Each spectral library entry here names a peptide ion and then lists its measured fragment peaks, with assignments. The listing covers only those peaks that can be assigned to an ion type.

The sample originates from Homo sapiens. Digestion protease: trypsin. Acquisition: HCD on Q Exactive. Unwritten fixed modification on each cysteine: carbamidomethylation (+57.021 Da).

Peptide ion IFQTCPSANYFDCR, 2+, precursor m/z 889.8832
136.08	16	imm Y
167.08	5	int. PS-H2O
175.12	10	y_1
185.09	6	int. PS
212.10	22	int. QT-H2O
230.11	9	int. QT
233.16	21	a_2
261.16	21	b_2
262.08	8	int. TC
276.13	13	int. FQ
335.15	53	y_2
370.17	12	int. PSAN
389.22	12	b_3
472.25	5	b_4-H2O
490.26	7	b_4
597.24	6	y_4
874.36	8	y_6
1032.43	8	y_8
1112.45	6	y_9-NH3
1129.47	100	y_9
1289.49	24	y_10
1390.55	29	y_11
1501.57	7	y_12-NH3
1518.59	6	y_12
Confidence: 99%